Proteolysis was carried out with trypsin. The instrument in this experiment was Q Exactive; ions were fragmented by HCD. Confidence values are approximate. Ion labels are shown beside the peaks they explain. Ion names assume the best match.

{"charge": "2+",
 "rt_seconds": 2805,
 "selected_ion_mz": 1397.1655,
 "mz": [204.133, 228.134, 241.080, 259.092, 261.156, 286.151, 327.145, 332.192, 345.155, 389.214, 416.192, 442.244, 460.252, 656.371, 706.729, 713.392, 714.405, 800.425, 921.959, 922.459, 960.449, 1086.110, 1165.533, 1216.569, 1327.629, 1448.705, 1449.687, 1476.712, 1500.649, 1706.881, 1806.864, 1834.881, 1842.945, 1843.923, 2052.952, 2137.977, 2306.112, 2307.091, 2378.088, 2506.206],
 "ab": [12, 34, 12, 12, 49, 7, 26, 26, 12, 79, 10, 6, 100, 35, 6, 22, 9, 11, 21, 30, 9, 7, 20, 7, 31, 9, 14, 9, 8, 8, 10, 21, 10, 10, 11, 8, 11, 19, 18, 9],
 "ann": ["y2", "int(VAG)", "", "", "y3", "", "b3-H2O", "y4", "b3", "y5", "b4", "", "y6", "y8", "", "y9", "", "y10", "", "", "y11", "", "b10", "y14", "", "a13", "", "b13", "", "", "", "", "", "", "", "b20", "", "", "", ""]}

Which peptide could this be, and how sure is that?
GTWAFTC(+57.02)QGRPTITGAQC(+57.02)SGPVAGAGGK
Confidence: 99%

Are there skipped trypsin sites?
No.

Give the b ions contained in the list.
b3, b4, b10, b13 and b20.